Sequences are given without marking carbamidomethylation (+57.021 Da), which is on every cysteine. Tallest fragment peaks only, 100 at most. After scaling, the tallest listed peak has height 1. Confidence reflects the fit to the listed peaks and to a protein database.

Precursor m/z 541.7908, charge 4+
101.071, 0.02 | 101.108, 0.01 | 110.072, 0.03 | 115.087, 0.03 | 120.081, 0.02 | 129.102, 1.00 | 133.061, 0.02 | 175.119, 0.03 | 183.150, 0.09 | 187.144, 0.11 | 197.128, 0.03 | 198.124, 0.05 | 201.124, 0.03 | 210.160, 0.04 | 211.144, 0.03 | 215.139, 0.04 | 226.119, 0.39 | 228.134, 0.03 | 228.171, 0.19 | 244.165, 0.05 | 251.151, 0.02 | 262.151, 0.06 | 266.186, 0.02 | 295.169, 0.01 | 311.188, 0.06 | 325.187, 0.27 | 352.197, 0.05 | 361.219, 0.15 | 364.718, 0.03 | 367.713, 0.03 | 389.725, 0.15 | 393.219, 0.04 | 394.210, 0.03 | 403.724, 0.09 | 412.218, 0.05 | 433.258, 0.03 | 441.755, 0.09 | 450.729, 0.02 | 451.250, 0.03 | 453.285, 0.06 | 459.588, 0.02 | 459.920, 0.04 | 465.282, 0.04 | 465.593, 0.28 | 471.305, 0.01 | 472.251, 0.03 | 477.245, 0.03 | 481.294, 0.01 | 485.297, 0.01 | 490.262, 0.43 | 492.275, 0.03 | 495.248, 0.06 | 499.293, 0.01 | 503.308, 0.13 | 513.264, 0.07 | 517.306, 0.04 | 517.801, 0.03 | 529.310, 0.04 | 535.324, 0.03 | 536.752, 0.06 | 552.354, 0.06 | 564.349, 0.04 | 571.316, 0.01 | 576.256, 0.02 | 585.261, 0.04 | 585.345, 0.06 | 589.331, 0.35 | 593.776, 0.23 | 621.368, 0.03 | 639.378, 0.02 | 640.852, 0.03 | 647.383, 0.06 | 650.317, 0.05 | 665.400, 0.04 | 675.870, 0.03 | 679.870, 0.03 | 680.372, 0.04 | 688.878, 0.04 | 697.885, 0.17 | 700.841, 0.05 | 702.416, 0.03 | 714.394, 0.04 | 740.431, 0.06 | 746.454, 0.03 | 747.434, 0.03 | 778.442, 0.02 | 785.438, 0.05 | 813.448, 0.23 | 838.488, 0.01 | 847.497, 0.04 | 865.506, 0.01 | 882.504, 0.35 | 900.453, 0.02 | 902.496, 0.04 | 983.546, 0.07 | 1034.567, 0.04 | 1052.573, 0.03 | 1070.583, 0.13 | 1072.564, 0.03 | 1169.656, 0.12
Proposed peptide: TIHIVTVTINGDDAENARPK, secure, 99%
Modified residues: none; Calculated mass: 2163.1284 Da; Intensity explained: 29%; Protein: ADP-sugar pyrophosphatase (NUDT5, Q9UKK9); Protein positions: 140-159; Protein's organism: Homo sapiens
Fragment assignments: 244.165 -> y2+; 471.305 -> y4+; 585.345 -> y5+; 714.394 -> y6+; 785.438 -> y7+; 393.219 -> y7++; 900.453 -> y8+; 450.729 -> y8++; 536.752 -> y10++; 593.776 -> y11++; 650.317 -> y12++; 700.841 -> y13++; 215.139 -> b2+; 352.197 -> b3+; 465.282 -> b4+; 564.349 -> b5+; 665.400 -> b6+; 865.506 -> b8+; 433.258 -> b8++; 129.102 -> y1-H2O+; 585.261 -> y11-NH3++; 197.128 -> b2-H2O+; 647.383 -> b6-H2O+; 746.454 -> b7-H2O+; 847.497 -> b8-H2O+; 187.144 -> a2+; 101.108 -> imm. K; 110.072 -> imm. H

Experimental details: Sample species: Homo sapiens. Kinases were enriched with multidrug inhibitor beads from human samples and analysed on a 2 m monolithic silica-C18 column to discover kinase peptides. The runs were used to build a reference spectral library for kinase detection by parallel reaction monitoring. Sample conditions: extract: multidrug inhibitor bead kinase enrichment; method: 2 m monolithic silica-C18 column, Q Exactive. Peptide fragmentation: HCD.